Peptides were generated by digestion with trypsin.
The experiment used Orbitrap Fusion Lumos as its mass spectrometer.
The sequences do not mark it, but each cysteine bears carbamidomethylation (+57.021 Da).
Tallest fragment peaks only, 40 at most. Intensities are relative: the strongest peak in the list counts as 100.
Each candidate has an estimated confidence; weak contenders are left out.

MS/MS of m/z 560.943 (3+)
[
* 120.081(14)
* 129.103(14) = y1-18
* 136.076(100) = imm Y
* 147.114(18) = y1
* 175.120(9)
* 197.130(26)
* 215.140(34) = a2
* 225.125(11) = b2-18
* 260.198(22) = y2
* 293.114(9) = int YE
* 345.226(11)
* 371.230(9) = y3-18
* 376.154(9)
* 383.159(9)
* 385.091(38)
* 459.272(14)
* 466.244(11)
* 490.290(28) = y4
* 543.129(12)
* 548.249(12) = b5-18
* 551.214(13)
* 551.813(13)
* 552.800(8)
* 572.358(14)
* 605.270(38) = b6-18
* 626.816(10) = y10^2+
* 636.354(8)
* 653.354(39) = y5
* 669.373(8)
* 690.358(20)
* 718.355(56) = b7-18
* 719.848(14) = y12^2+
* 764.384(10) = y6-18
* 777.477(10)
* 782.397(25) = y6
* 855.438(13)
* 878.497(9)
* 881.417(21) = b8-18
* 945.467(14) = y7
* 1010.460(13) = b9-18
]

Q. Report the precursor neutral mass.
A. Taking the proton mass 1.00728 off the m/z and then multiplying by 3 gives 1679.807 Da.

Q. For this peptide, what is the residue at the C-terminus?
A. Lysine, i.e. K.

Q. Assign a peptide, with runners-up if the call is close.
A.
- ELGEHGLYEYTELK | 99%

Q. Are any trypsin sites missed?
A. None.